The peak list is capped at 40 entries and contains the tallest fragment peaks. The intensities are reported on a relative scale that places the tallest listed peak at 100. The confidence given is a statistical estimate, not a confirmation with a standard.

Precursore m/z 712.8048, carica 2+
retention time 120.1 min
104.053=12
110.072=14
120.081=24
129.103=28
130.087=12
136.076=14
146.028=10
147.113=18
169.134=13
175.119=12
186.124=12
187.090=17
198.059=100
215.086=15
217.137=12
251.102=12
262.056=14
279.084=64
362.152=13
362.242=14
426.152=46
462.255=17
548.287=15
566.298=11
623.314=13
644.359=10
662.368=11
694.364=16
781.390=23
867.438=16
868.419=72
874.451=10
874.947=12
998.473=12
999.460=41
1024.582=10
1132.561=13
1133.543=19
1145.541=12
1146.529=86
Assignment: MM(+15.99)FMSSATAFQ(+0.98)R [75%] / M(+15.99)MFMSSATAFQ(+0.98)R [20%]
Organism: Mus musculus
Peak annotations (first sequence): Imm-M at 104.053, Imm-F at 120.081, y1 at 175.119, b2-CH4SO at 215.086, b2 at 279.084, b3-CH4SO at 362.152, b3 at 426.152, y5 at 623.314, y7 at 781.390, y8 at 868.419, y9 at 999.460, y10 at 1146.529

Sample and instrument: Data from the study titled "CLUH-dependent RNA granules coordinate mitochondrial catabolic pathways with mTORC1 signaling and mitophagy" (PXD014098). Sample organism: Mus musculus. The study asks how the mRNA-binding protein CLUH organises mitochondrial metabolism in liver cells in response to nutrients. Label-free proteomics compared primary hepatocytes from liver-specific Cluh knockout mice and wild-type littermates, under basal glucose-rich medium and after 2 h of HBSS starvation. The sample: material: primary hepatocytes; genotype: liver-specific Cluh knockout. The digesting enzyme was trypsin. The fragmentation method was HCD, and the measurements were made on Q Exactive.